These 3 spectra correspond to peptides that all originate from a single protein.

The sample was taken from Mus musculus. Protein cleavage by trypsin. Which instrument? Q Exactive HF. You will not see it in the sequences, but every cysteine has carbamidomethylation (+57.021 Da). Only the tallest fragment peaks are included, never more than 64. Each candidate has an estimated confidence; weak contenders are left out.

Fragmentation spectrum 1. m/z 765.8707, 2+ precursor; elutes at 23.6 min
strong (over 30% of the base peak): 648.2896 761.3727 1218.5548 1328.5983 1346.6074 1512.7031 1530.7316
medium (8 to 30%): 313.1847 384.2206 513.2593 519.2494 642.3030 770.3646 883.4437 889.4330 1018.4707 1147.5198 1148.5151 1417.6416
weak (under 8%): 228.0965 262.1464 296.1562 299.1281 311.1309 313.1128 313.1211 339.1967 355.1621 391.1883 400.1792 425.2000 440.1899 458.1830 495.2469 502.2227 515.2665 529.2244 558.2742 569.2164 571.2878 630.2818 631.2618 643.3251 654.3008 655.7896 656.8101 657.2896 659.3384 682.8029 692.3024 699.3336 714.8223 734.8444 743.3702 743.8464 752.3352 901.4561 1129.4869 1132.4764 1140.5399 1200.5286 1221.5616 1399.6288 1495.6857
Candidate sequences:
1. LAQAEEQLEQESR (secure)
Peak assignments:
1530.7316	parent
1346.6074	y11
648.2896	y5
1328.5983	y11-H2O
761.3727	y6
1218.5548	y10
889.4330	y7
770.3646	b7
1148.5151	y9 isotope
1018.4707	y8
1147.5198	y9
519.2494	y4
1417.6416	y12
313.1847	b3
642.3030	b6
883.4437	b8
384.2206	b4
513.2593	b5
391.1883	y3
262.1464	y2
743.3702	y6-H2O
630.2818	y5-H2O
1399.6288	y12-H2O
1200.5286	y10-H2O
1129.4869	y9-H2O
1140.5399	b10
502.2227	y4-NH3
458.1830	int(QAEE)
296.1562	b3-NH3
495.2469	b5-H2O
400.1792	int(AQAE)
631.2618	y5-NH3

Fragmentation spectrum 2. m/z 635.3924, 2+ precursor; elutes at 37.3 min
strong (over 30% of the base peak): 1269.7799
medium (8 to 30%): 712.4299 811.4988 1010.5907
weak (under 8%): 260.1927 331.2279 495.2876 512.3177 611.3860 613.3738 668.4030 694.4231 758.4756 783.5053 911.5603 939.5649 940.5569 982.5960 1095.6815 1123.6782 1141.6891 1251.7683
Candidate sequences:
1. LRLEVTVQALK (secure)
Peak assignments:
1269.7799	parent
712.4299	b6
811.4988	b7
1010.5907	b9
982.5960	y9-H2O
694.4231	b6-H2O
783.5053	a7
1123.6782	b10
911.5603	a8
939.5649	b8
611.3860	b5
260.1927	y2
1095.6815	a10
331.2279	y3
495.2876	b4-NH3
512.3177	b4
758.4756	y7

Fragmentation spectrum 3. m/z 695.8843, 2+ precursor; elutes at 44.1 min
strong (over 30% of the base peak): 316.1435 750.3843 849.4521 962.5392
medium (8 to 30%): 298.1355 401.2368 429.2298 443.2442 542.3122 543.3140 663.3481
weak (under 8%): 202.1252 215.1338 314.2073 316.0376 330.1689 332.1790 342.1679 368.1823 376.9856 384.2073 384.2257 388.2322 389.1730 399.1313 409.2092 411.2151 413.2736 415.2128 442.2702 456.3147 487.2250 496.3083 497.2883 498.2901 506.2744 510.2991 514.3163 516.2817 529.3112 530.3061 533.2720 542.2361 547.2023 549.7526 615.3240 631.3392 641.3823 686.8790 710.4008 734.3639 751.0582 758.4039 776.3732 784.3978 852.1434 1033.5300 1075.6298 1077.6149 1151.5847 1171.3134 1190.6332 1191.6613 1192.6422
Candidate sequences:
1. VTDIIVSFQAAAR (secure)
Peak assignments:
750.3843	y7
849.4521	y8
962.5392	y9
316.1435	b3
429.2298	b4
298.1355	b3-H2O
663.3481	y6
401.2368	a4
443.2442	int(TDII)
542.3122	b5
1075.6298	y10
514.3163	a5
1190.6332	y11
641.3823	b6
516.2817	y5
332.1790	y6^2+
686.8790	parent-H2O^2+
388.2322	y4
411.2151	b4-H2O
529.3112	y10-H2O^2+
710.4008	b7-H2O
413.2736	int(IIVS)

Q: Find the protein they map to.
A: Myosin-14 (Myh14, Q6URW6).